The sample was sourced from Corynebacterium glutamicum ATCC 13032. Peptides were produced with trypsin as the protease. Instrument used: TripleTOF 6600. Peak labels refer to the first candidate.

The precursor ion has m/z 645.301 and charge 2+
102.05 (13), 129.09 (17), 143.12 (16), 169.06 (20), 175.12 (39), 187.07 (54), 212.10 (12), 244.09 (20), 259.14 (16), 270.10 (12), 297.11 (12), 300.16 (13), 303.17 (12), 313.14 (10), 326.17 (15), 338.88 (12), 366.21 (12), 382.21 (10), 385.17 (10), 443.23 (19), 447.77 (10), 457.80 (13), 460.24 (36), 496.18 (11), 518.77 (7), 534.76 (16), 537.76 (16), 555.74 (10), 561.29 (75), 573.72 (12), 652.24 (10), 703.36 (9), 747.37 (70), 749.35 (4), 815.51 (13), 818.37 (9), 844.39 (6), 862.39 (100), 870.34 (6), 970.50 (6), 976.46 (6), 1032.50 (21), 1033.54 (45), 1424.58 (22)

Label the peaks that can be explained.
175.12 y1 +R | 460.24 y4 +PST | 561.29 y5 +T | 747.37 y7 +GE | 862.39 y8 +D | 1032.50 y10 +GI | 259.14 y2-NH3 | 443.23 y4-NH3 | 844.39 y8-H2O | 169.06 GE-H2O internal | 187.07 GE internal | 244.09 GEG internal | 385.17 GETP internal | 102.05 Imm-E

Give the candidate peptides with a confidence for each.
- AGEGIDGETPSTR, high

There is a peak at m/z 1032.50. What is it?
At m/z 1032.50 the ion is y10, which denotes the last 10 residues (GIDGETPSTR), charge 1+.